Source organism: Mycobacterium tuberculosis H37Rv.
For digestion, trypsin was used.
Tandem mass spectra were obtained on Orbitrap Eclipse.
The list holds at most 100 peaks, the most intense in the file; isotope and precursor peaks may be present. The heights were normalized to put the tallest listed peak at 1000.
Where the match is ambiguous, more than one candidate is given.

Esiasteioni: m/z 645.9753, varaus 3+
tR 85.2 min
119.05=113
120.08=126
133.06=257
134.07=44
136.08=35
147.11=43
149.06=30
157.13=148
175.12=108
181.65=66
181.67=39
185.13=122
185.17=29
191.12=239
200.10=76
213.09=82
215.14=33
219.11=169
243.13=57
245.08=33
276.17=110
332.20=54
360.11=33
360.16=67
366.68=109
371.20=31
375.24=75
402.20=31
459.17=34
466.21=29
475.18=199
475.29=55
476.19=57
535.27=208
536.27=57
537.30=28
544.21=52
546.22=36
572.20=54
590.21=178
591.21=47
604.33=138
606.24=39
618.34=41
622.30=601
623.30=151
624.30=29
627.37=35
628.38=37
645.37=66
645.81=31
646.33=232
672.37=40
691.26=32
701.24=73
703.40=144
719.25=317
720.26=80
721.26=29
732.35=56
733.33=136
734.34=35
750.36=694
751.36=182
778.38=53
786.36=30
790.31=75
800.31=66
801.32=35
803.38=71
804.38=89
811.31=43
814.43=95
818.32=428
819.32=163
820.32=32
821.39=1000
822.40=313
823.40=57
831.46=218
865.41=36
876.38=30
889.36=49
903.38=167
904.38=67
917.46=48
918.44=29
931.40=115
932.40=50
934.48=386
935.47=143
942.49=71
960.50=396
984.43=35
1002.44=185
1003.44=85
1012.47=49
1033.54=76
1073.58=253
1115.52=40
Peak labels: 175.12 [y(1)]; 276.17 [y(2)]; 375.24 [y(3)]; 535.27 [y(4)]; 622.30 [y(5)]; 750.36 [y(6)]; 821.39 [y(7)]; 934.48 [y(8)]; 1033.54 [y(9)]; 185.13 [b(2)]; 903.38 [b(8)]; 1002.44 [b(9)]; 1115.52 [b(10)]; 732.35 [y(6)-H2O]; 733.33 [y(6)-NH3]; 366.68 [y(6)-H2O++]; 803.38 [y(7)-H2O]; 402.20 [y(7)-H2O++]; 917.46 [y(8)-NH3]; 984.43 [b(9)-H2O]; 157.13 [a(2)]; 200.10 [int(AQ)]; 213.09 [int(PD)]; 245.08 [int(DE)]; 360.11 [int(DDE)]; 360.16 [int(PDF)]; 459.17 [int(DDEV)]; 475.18 [int(PDFD)]; 590.21 [int(PDFDD)]; 719.25 [int(PDFDDE)]; 120.08 [imm(F)]; 476.19 [int(PDFD) isotope]; 536.27 [y(4) isotope]; 591.21 [int(PDFDD) isotope]; 623.30 [y(5) isotope]; 624.30 [y(5) 2nd isotope]; 720.26 [int(PDFDDE) isotope]; 721.26 [int(PDFDDE) 2nd isotope]; 734.34 [y(6)-NH3 isotope]; 751.36 [y(6) isotope]; 822.40 [y(7) isotope]; 823.40 [y(7) 2nd isotope]; 904.38 [b(8) isotope]; 935.47 [y(8) isotope]; 1003.44 [b(9) isotope]
Match: LAPDFDDEVIAQSC[Carbamidomethyl]VTR (very high)
Chemical formula: C82H130N22O30S
Calculated mass: 1934.9044 Da
Source protein: NAD(P) transhydrogenase subunit alpha part 1 (pntAa, P96832)
Position in protein: 346-362
Taxon: Mycobacterium tuberculosis
Order taken from the database: L1-A2, P3-E8